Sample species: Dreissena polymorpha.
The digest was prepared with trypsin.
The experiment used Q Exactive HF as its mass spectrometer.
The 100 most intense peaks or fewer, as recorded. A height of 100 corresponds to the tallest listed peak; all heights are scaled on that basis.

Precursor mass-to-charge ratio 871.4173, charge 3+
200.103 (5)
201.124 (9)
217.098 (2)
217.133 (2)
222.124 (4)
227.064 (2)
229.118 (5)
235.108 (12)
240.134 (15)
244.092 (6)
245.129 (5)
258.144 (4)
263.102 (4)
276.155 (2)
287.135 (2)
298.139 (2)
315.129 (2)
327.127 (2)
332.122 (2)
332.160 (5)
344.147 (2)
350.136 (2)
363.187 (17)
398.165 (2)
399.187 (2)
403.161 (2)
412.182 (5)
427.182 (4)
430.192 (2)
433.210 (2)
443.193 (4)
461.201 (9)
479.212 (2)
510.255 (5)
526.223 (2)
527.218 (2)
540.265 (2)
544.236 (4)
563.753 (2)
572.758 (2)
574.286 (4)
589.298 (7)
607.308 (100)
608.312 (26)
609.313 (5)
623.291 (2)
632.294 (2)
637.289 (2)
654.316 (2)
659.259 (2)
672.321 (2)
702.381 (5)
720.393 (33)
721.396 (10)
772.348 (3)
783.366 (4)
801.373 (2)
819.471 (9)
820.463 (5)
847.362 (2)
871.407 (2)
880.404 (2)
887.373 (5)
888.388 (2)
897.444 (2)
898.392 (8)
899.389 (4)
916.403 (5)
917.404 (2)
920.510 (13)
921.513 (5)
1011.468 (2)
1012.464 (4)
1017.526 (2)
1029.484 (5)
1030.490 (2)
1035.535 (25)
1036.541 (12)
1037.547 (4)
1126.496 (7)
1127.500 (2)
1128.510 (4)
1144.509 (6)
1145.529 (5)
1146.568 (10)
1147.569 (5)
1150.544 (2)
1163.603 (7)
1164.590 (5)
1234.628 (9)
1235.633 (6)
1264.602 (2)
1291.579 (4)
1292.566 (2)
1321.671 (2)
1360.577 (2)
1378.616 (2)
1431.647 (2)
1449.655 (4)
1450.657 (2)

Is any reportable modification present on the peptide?
No, none.

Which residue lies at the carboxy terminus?
Lysine, symbol K.

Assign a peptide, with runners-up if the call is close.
{"EKGDNKEDIDFSAQDTVLPFSEK": "99%"}

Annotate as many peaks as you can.
200.103: int(AQ)
201.124: int(TV)
217.098: int(FS-H2O)
217.133: int(PF-CO)
229.118: int(DI)
235.108: int(FS)
240.134: b2-H2O+
244.092: int(QD)
245.129: int(PF)
258.144: b2+
263.102: int(DF)
276.155: y2+
287.135: int(SAQ)
298.139: b3-NH3+
315.129: int(AQD)
332.122: int(DFS-H2O)
332.160: int(PFS)
344.147: int(DID)
350.136: int(DFS)
363.187: y3+
412.182: b4-H2O+
430.192: b4+
461.201: int(PFSE)
510.255: y4+
526.223: b5-H2O+
544.236: b5+
563.753: b10-H2O++
572.758: b10++
589.298: y5-H2O+
607.308: y5+
608.312: y5+ 13C
609.313: y5+ 13C2
637.289: b11-H2O++
654.316: b6-H2O+
702.381: y6-H2O+
720.393: y6+
721.396: y6+ 13C
783.366: b7-H2O+
801.373: b7+
819.471: y7+
888.388: b16-H2O++
898.392: b8-H2O+
899.389: b8-H2O+ 13C
916.403: b8+
917.404: b8+ 13C
920.510: y8+
921.513: y8+ 13C
1011.468: b9-H2O+
1012.464: b9-NH3+
1017.526: y9-H2O+
1029.484: b9+
1030.490: b9+ 13C
1035.535: y9+
1036.541: y9+ 13C
1037.547: y9+ 13C2
1126.496: b10-H2O+
1127.500: b10-H2O+ 13C
1144.509: b10+
1146.568: y10-NH3+
1147.569: y10-NH3+ 13C
1163.603: y10+
1234.628: y11+
1235.633: y11+ 13C
1291.579: b11+
1321.671: y12+
1378.616: b12+
1431.647: b13-H2O+
1449.655: b13+
1450.657: b13+ 13C

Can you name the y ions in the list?
y2, y3, y4, y5, y6, y7, y8, y9, y10, y11 and y12.

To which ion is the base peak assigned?
At m/z 607.308 the ion is y5+, which denotes the last 5 residues (PFSEK), charge 1+.

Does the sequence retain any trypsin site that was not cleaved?
2 left uncut: after K2 and K6.